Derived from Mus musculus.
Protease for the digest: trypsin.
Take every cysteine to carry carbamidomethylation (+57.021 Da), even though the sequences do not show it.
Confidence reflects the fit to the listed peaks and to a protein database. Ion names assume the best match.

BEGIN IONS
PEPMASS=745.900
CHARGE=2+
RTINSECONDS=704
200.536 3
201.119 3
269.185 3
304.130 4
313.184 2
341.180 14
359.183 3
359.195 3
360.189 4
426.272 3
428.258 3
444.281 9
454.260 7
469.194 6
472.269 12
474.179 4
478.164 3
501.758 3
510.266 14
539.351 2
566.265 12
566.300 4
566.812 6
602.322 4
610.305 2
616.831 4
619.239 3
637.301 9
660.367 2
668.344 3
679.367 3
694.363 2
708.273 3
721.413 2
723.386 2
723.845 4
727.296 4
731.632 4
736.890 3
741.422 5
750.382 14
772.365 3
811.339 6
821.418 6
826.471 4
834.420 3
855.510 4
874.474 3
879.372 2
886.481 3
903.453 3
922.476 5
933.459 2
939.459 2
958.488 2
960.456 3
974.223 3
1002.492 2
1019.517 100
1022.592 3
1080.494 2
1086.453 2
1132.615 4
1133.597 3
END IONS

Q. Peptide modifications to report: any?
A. No, nothing to report.

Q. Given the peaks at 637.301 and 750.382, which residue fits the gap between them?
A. The residue mass of leucine or isoleucine (L/I) is 113.084, which matches the gap of 113.081.

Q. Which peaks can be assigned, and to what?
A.
- y(9), 1019.517
- y(9)(2+), 510.266
- b(4)-H2O, 341.180
- y(6), 750.382
- b(5), 472.269
- y(4), 566.265
- y(5), 637.301
- a(5), 444.281
- b(5)-H2O, 454.260
- y(10)(2+), 566.812
- y(7), 821.418
- b(8), 741.422
- y(8), 922.476
- y(11)(2+), 602.322
- y(10), 1132.615
- b(2), 201.119
- y(9)-NH3(2+), 501.758
- b(4), 359.195
- precursor-H2O(2+), 736.890
- y(9)-NH3, 1002.492
- b(8)-H2O, 723.386

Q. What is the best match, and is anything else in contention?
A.
  SLSALPTAIAYNNR | 0.99

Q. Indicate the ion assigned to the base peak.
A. The ion observed at m/z 1019.517 is y(9). It represents the last 9 residues (PTAIAYNNR), charge 1+.

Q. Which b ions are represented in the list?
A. b2, b4, b5 and b8.